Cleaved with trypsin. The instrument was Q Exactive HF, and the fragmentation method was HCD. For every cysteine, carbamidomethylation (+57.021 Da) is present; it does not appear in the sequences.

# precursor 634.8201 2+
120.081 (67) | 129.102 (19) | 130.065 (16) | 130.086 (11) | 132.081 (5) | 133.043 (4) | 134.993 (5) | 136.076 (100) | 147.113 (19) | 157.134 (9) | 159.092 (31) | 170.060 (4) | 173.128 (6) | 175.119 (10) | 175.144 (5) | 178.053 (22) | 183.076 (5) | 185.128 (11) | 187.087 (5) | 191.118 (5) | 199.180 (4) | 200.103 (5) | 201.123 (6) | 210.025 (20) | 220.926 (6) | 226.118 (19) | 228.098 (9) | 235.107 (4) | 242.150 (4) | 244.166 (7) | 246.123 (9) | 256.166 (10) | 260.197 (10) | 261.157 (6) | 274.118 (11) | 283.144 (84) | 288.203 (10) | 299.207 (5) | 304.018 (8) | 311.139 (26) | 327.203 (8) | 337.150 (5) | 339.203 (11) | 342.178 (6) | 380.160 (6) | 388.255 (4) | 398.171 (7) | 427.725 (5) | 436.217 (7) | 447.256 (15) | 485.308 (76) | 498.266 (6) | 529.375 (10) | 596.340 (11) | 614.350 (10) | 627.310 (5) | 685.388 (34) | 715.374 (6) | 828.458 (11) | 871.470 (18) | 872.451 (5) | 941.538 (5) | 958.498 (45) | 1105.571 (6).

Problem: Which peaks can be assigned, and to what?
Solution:
* 120.081 = imm(F)
* 129.102 = y1-H2O
* 130.086 = y1-NH3
* 136.076 = imm(Y)
* 147.113 = y1
* 159.092 = imm(W)
* 226.118 = int PQ
* 235.107 = int FS
* 242.150 = int QL
* 246.123 = int SW-CO
* 260.197 = y2
* 274.118 = int SW
* 283.144 = a2
* 311.139 = b2
* 339.203 = int PQL
* 380.160 = b3-H2O
* 388.255 = y3
* 398.171 = b3
* 427.725 = y7-NH3++
* 485.308 = y4
* 596.340 = y5-H2O
* 614.350 = y5
* 685.388 = y6
* 871.470 = y7
* 958.498 = y8
* 1105.571 = y9

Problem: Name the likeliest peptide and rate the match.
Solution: YFSWAEPQLK [0.99]

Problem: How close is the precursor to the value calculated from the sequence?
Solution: We calculate m/z 634.8191, so the error is +1.5 ppm.